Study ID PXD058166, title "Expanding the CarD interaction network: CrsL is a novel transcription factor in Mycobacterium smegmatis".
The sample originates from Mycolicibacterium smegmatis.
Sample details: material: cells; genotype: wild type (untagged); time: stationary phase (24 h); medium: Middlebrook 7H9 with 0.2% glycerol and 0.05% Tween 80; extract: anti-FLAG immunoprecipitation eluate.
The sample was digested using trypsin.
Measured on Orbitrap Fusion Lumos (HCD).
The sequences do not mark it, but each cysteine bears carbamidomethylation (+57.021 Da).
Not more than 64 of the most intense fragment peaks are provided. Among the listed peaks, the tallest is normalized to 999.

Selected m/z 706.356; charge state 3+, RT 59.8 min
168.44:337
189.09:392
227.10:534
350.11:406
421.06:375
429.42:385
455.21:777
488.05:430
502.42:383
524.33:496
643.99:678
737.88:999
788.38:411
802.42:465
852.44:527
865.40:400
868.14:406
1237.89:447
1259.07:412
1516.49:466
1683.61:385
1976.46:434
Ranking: {"TSPELDPLYADLYDHVLR": 0.60}
Measured neutral mass: 2116.046 Da
Annotated peaks: b2 189.09, internal-PELD 455.21, y4 524.33, y12^2+ 737.88, y6 802.42